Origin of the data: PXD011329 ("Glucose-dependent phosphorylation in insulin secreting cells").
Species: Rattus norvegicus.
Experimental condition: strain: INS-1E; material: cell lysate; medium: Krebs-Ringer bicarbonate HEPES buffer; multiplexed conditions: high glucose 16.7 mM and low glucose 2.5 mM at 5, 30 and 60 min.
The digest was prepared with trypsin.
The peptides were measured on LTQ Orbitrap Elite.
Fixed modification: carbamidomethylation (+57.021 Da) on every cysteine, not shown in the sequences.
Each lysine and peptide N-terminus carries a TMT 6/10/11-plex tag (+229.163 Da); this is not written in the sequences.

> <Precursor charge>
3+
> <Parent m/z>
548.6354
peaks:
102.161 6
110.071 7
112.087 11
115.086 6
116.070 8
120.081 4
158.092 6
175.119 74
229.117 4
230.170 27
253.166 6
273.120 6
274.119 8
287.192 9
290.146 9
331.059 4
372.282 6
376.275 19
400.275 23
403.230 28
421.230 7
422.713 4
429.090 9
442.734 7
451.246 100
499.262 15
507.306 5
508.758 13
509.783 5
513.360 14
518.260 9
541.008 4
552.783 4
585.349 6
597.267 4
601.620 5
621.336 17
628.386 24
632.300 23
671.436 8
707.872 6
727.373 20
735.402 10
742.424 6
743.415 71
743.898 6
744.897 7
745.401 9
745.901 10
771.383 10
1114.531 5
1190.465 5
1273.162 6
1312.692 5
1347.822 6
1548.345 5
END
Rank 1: GLLDDLRNDLDR
Probability correct: 0.99
Molecular formula: C66[13C]4H119N20[15N]O24
Mass error: +0.1 ppm
Explained intensity: 67%
Cleavages seen: 10 of 11
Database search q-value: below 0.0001
From protein: Cytoskeleton-associated protein 4 (Ckap4, D3ZH41)
Precursor neutral mass: 1642.884 Da
Stretches of unproven order: L6-R7
Identified fragments:
175.119  y1+
290.146  y2+
403.230  y3+
518.260  y4+
632.300  y5+
451.246  y7++
508.758  y8++
287.192  b1+
400.275  b2+
513.360  b3+
628.386  b4+
743.415  b5+
621.336  b9++
158.092  y1-NH3+
273.120  y2-NH3+
442.734  y7-NH3++
372.282  a2+
229.117  internal LD
499.262  internal DLRN
112.087  imm(R-NH3)
230.170  intact tag